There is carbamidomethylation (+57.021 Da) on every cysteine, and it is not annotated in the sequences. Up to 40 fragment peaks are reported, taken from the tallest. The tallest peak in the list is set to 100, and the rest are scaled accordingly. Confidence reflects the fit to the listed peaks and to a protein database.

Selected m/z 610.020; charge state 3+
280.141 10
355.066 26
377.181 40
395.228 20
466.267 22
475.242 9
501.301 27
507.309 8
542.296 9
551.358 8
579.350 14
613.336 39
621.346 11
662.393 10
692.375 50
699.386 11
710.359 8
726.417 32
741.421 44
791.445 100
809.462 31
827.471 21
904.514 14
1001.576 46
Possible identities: {"FPPTVALTPIVANW[Trp->Kynurenin]IGK": "highly likely, 85%", "something else": "less likely, 15%"}
Elemental formula: C88H138N20O22; Theoretical neutral mass: 1827.0295 Da; Bond coverage: 8 of 16; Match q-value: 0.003
What each peak is: 791.45 y7; 692.38 y6; 1001.58 y9; 613.34 b6; 726.42 b7; 809.46 b8-H2O; 501.30 y9++; 466.27 int(PPTVA); 827.47 b8; 395.23 int(PPTV); 579.35 int(PPTVAL); 904.51 y8; 621.35 y5; 542.30 b5

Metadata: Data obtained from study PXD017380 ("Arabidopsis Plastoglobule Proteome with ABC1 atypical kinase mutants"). The sample is from Arabidopsis thaliana. Conditions of this sample: strain: Col-0; time: 2.5 weeks growth; medium: soil, 16 hour photoperiod. Proteolysis was carried out with trypsin. Acquired on Q Exactive.